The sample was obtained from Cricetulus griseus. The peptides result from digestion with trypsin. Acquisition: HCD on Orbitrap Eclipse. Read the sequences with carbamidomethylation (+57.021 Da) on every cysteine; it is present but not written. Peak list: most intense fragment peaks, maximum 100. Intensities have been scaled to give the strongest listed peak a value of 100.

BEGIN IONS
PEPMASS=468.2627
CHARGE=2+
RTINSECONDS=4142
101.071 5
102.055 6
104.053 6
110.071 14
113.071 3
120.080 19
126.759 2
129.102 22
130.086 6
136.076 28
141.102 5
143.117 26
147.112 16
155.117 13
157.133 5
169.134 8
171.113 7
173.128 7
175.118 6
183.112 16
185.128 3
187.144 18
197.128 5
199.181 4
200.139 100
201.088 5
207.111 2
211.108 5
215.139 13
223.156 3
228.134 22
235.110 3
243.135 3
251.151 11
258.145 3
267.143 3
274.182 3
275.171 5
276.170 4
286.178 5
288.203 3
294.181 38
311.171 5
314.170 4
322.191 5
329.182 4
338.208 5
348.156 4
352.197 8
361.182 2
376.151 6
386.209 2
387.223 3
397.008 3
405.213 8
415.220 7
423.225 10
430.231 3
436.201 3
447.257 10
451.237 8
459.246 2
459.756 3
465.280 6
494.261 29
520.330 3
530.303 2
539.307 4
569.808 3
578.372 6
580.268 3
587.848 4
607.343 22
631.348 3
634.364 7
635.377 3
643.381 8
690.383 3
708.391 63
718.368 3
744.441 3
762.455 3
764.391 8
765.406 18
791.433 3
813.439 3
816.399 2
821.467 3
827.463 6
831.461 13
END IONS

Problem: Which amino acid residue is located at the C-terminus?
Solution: It is lysine (K).

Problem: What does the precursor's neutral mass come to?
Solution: 934.511 Da, which is the difference m/z − 1.00728 multiplied by 2.

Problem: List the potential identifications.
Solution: NLTIAEFK - very strong

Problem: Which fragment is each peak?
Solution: 147.112 is y1, 294.181 is y2, 423.225 is y3, 494.261 is y4, 607.343 is y5, 708.391 is y6, 228.134 is b2, 329.182 is b3, 129.102 is y1-18, 130.086 is y1-17, 276.170 is y2-18, 405.213 is y3-18, 690.383 is y6-18, 211.108 is b2-17, 311.171 is b3-18, 200.139 is a2, 157.133 is internal IA-28, 185.128 is internal IA, 187.144 is internal LT-28, 197.128 is internal LT-18, 201.088 is internal AE, 215.139 is internal LT, 286.178 is internal TIA, 314.170 is internal IAE, 348.156 is internal AEF, 415.220 is internal TIAE, 102.055 is immonium E, 120.080 is immonium F

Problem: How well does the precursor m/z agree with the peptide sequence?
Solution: Expected m/z 468.2635; deviation -1.6 ppm.

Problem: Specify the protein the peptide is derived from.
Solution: Tubulin-folding cofactor B (Tbcb, A0A9J7GNU9), residues 31 to 38.